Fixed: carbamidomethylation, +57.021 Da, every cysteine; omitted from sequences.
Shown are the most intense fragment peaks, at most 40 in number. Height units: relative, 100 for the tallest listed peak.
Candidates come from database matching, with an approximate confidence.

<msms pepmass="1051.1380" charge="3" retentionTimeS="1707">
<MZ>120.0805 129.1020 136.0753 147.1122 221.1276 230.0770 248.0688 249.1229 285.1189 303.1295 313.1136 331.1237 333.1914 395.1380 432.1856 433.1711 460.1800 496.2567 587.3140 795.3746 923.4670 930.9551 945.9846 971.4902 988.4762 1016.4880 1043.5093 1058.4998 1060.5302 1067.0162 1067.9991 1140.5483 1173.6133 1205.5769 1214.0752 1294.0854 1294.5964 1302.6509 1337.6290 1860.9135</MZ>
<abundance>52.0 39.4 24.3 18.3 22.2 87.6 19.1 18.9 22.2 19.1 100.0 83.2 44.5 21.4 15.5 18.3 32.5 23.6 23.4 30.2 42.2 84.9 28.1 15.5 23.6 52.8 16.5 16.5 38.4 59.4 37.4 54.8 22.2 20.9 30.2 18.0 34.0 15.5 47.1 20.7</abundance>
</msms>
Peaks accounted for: 147.1122 (y1), 333.1914 (y2), 496.2567 (y3), 795.3746 (y6), 923.4670 (y7), 1060.5302 (y8), 1173.6133 (y9), 587.3140 (y9(2+)), 1302.6509 (y10), 1860.9135 (y15), 930.9551 (y15(2+)), 1016.4880 (y17(2+)), 1067.0162 (y18(2+)), 1140.5483 (y19(2+)), 1214.0752 (y20(2+)), 1294.0854 (y21(2+)), 1337.6290 (y22(2+)), 230.0770 (b2), 331.1237 (b3), 129.1020 (y1-H2O), 1043.5093 (y8-NH3), 1058.4998 (y18-NH3(2+)), 1205.5769 (y20-NH3(2+)), 313.1136 (b3-H2O), 460.1800 (b4-H2O), 303.1295 (a3), 221.1276 (int. TF-CO), 248.0688 (int. SC), 249.1229 (int. TF), 395.1380 (int. FSC), 120.0805 (F immonium), 136.0753 (Y immonium), 1294.5964 (y21(2+) isotope)
Call: DNTFSCFFTGNPTSCLELHKNNAYWK
Match confidence: very high
Chemical formula: C140H199N37O43S2; Calculated monoisotopic mass: 3150.3964 Da; Matched intensity: 88%; Bonds covered: 17 of 25; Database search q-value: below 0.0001; Order not shown by the fragments: D1-N2, G10-N11, P12-L16, N21-A23

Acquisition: Proteins were digested with trypsin. The spectra were recorded on Orbitrap Exploris 480.